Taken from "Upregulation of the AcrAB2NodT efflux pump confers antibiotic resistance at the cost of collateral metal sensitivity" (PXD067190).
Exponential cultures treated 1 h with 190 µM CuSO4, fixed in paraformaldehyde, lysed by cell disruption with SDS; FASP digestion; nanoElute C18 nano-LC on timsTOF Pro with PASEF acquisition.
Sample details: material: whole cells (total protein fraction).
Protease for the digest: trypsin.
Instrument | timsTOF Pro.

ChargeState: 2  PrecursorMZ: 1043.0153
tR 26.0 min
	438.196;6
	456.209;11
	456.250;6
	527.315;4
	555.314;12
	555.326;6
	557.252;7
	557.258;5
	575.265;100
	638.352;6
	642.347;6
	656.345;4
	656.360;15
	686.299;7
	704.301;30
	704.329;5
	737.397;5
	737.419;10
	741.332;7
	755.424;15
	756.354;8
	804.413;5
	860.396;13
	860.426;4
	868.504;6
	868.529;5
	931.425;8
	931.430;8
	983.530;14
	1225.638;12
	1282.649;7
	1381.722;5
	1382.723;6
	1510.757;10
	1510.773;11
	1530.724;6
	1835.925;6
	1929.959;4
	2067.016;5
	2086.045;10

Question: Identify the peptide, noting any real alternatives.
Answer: VLDGAVTVLDGNAGVEPQTET (99%)

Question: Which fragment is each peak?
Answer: [(456.209, "internal-EPQT"), (456.250, "b_5"), (527.315, "a_6"), (555.314, "b_6"), (557.258, "y_5-H2O"), (575.265, "y_5"), (638.352, "b_7-H2O"), (656.360, "b_7"), (686.299, "y_6-H2O"), (704.301, "y_6"), (737.419, "b_8-H2O"), (755.424, "b_8"), (860.396, "y_8"), (868.504, "b_9"), (931.430, "y_9"), (983.530, "b_10"), (1225.638, "b_13"), (1282.649, "b_14"), (1381.722, "b_15"), (1382.723, "b_15 13C"), (1510.773, "b_16"), (1530.724, "y_15")]